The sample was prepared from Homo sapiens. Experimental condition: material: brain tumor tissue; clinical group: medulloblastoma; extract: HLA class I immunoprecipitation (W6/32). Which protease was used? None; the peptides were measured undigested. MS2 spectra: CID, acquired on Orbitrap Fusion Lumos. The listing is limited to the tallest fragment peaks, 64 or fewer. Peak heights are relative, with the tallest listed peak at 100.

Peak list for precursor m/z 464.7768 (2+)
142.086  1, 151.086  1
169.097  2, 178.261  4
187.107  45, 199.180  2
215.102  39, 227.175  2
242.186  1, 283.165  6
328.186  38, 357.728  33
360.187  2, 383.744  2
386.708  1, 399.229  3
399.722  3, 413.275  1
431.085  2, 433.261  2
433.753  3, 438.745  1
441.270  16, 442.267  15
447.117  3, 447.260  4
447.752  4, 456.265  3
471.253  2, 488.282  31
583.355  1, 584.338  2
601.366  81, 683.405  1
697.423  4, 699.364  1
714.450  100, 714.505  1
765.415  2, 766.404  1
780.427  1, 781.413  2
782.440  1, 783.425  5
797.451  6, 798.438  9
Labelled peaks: 187.107 = a2 | 199.180 = internal-II-CO | 215.102 = b2 | 227.175 = internal-II | 242.186 = internal-IK | 328.186 = b3 | 357.728 = y6^2 | 360.187 = y3 | 399.229 = b7^2 | 413.275 = a4 | 441.270 = b4 | 456.265 = prec-NH3^2 | 471.253 = y4-NH3 | 488.282 = y4 | 584.338 = y5-NH3 | 601.366 = y5 | 683.405 = b6 | 697.423 = y6-NH3 | 714.450 = y6 | 780.427 = b7-NH3 | 797.451 = b7
Peptide matches:
  DVIIKNNL - almost certain
Chemical formula: C41H73N11O13
Error: +0.1 ppm
Cleavages seen: 6 of 7
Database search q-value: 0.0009
Observed mass: 927.539 Da